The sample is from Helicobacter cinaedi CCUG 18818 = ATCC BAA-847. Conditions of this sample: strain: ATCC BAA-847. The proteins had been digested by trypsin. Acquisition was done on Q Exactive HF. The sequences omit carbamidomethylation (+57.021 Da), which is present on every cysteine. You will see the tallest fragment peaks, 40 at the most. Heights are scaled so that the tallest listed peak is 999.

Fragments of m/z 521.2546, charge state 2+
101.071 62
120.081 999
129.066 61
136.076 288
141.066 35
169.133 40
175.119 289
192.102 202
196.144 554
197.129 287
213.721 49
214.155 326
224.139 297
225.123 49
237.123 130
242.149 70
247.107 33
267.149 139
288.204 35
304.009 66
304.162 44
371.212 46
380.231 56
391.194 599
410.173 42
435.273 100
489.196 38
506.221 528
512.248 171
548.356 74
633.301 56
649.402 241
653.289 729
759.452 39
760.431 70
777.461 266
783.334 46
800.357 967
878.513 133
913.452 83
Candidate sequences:
1. QLFFDSER, confident, 99%
Formula: C47H68N12O15
Mass error: +1.9 ppm
Matched intensity: 64%
Bond coverage: 6 of 7
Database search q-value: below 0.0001
Protein match: Multifunctional fusion protein (rpoB, A0ABN0B7Z4)
Protein positions: 400-407
Protein's organism: Helicobacter cinaedi
Peak labels:
101.071 62 a1
120.081 999 imm(F)
129.066 61 ?
136.076 288 ?
141.066 35 ?
169.133 40 ?
175.119 289 y1
192.102 202 ?
196.144 554 ?
197.129 287 ?
213.721 49 ?
214.155 326 a2
224.139 297 b2-18
225.123 49 b2-17
237.123 130 ?
242.149 70 b2
247.107 33 ?
267.149 139 ?
288.204 35 ?
304.009 66 ?
304.162 44 y2
371.212 46 b3-18
380.231 56 ?
391.194 599 y3
410.173 42 int. FFD
435.273 100 ?
489.196 38 y4-17
506.221 528 y4
512.248 171 prec-18^2+
548.356 74 ?
633.301 56 b5-18
649.402 241 ?
653.289 729 y5
759.452 39 ?
760.431 70 ?
777.461 266 ?
783.334 46 y6-17
800.357 967 y6
878.513 133 ?
913.452 83 ?
Probably co-isolated: YTQTLFIR [z=2] - 288.204 -> y2, 435.273 -> y3, 548.356 -> y4, 649.402 -> y5, 777.461 -> y6, 878.513 -> y7